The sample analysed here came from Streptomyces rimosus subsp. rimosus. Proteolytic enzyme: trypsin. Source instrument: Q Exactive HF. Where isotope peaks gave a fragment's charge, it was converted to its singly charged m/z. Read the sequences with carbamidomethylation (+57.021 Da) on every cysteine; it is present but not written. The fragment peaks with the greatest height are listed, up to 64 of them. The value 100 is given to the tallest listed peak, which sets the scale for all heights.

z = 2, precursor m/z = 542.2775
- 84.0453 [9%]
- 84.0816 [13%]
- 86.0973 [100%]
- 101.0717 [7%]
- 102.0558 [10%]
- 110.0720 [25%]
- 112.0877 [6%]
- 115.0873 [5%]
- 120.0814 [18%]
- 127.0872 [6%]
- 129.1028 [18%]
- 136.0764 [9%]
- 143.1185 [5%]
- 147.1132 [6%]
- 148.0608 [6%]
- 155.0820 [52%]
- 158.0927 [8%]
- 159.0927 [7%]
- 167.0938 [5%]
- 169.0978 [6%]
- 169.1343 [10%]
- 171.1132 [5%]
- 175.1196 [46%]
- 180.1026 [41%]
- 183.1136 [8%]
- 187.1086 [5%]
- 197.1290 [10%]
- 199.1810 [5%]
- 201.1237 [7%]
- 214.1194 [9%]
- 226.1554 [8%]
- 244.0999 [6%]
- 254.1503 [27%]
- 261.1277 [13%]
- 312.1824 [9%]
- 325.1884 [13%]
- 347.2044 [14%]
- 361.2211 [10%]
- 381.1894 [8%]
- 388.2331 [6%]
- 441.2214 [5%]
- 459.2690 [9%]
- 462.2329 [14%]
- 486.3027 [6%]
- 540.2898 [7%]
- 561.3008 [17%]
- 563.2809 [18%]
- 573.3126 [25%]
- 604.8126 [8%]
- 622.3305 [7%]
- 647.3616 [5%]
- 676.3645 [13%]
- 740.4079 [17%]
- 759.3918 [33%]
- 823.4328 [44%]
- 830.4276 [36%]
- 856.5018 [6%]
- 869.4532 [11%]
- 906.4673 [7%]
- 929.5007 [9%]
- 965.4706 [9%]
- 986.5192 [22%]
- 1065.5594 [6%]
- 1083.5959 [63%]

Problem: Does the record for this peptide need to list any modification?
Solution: Affirmative: oxidation on M2.

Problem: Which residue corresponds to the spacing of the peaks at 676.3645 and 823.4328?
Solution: Measured gap 147.0683 versus residue mass 147.0684: a match to phenylalanine (F).

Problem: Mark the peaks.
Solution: 86.0973 is immonium L/I, 112.0877 is immonium R-NH3, 120.0814 is immonium F, 158.0927 is y1-NH3, 175.1196 is y1, 197.1290 is b2-CH4SO, 261.1277 is b2, 361.2211 is y3, 563.2809 is y5, 676.3645 is y6, 823.4328 is y7, 906.4673 is y8-CH4SO

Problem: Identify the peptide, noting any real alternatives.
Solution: LM(ox)FLSDSVR (near certain)